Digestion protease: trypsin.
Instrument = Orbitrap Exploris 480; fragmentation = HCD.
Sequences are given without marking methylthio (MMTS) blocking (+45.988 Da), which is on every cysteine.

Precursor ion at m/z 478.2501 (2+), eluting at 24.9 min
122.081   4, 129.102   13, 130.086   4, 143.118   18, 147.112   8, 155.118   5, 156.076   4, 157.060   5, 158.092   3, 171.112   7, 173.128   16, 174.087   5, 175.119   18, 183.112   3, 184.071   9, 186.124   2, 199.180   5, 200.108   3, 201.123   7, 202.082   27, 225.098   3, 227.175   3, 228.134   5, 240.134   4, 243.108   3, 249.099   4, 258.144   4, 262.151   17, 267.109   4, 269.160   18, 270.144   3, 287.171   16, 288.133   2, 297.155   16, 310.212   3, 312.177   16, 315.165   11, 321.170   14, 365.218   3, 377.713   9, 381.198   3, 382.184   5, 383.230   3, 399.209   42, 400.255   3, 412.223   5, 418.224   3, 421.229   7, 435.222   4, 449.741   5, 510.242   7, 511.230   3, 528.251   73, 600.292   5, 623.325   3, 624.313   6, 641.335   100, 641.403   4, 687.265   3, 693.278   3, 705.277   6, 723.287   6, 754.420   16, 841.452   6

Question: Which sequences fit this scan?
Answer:
1) GGSLLEHSR 0.99

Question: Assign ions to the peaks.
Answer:
175.12: y1 +R
262.15: y2 +S
399.21: y3 +H
528.25: y4 +E
641.34: y5 +L
321.17: y5++
754.42: y6 +L
377.71: y6++
841.45: y7 +S
421.23: y7++
449.74: y8++ +G
202.08: b3 +GGS
315.17: b4 +L
158.09: y1-NH3
381.20: y3-H2O
382.18: y3-NH3
510.24: y4-H2O
511.23: y4-NH3
623.33: y5-H2O
624.31: y5-NH3
412.22: y7-H2O++
184.07: b3-H2O
297.16: b4-H2O
174.09: a3
287.17: a4
173.13: int(SL-CO)
183.11: int(SL-H2O)
199.18: int(LL-CO)
201.12: int(SL)
225.10: int(HS)
227.18: int(LL)
240.13: int(GSL-H2O)
249.10: int(EH-H2O)
258.14: int(GSL)
267.11: int(EH)

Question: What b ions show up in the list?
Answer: b3 and b4.

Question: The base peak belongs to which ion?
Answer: You are looking at y5 at m/z 641.335, which corresponds to the last 5 residues (LEHSR), charge 1+.